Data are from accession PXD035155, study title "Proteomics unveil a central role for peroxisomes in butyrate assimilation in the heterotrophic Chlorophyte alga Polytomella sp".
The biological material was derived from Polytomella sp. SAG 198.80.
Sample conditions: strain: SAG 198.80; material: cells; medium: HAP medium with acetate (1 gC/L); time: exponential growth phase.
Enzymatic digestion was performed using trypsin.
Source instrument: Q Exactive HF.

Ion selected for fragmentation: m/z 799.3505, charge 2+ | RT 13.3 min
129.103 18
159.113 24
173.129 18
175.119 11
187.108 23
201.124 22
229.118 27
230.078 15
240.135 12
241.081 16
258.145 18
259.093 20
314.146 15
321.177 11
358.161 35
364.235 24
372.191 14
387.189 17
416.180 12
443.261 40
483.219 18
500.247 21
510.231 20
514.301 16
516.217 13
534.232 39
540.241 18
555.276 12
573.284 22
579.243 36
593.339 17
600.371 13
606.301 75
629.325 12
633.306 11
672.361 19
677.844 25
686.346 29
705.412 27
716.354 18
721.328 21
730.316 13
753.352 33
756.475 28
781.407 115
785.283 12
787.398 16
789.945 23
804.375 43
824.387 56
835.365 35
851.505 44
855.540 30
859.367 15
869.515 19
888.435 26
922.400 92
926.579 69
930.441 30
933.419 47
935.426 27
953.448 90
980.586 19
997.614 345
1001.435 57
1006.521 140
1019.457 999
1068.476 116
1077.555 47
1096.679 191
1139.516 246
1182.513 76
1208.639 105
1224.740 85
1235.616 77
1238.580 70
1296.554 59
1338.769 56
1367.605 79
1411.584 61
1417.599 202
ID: SVDNYPSNDC[+57.0215]LGTR, probability 99%
Molecular formula: C64H100N20O26S
Cleavages seen: 9 of 13
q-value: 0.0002
Protein match: Long-chain-fatty-acid--CoA ligase (PPAR00522_LOCUS1212, A0A7S0UJY6)
Protein positions: 54-67
Neutral mass: 1596.686 Da
Residues whose order the peaks leave open: S1-V2, C10-T13
Fragment matches: 159.113 -> a2, 175.119 -> y1, 187.108 -> b2, 416.180 -> b4, 510.231 -> y9++, 579.243 -> b5, 606.301 -> y5, 721.328 -> y6, 835.365 -> y7, 859.367 -> b8-H2O, 922.400 -> y8, 1001.435 -> y9-H2O, 1019.457 -> y9, 1182.513 -> y10, 1296.554 -> y11, 1411.584 -> y12
Apparently also in the isolation window: SVANQVAAVRPDLKK, charge 2, m/z 798.47; its peaks: 258.145 -> b3, 500.247 -> b5, 600.371 -> y5, 756.475 -> y6, 855.540 -> y7, 926.579 -> y8, 997.614 -> y9, 1096.679 -> y10, 1208.639 -> b12, 1224.740 -> y11